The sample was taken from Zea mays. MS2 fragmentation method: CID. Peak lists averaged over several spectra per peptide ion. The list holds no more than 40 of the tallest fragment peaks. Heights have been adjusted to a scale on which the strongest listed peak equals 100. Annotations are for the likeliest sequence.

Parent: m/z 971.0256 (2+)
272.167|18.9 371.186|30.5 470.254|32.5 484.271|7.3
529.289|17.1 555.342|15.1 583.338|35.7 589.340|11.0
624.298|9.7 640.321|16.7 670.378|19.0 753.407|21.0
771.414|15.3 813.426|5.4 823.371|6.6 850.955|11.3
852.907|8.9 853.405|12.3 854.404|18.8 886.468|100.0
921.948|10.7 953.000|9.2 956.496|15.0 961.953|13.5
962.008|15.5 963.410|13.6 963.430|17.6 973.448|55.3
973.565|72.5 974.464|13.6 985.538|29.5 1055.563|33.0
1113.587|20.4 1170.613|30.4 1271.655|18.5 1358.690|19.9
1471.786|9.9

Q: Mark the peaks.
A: 272.17 y2, 589.34 y5, 886.47 y8, 985.54 y9, 1113.59 y10, 1170.61 y11, 1271.66 y12, 1358.69 y13, 1471.79 y14, 371.19 b3, 470.25 b4, 583.34 b5, 670.38 b6, 771.41 b7, 956.50 b9, 1055.56 b10, 484.27 y9-H2O²⁺, 753.41 b7-H2O, 555.34 a5, 962.01 prec-H2O²⁺

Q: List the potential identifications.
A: LEQVLSTGQVPAEFAVPR
Reliability: 99%